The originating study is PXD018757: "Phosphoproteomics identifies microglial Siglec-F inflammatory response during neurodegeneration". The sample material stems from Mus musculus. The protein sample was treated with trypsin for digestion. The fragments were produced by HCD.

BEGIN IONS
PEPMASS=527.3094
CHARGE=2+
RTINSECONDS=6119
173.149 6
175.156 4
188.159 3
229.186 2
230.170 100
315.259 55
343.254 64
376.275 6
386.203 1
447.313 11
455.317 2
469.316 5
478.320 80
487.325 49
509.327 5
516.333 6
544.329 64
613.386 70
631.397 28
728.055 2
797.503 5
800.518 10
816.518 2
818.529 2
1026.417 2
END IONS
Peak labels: no assignments
Candidate sequences: not identified
Precursor neutral mass: 1052.604 Da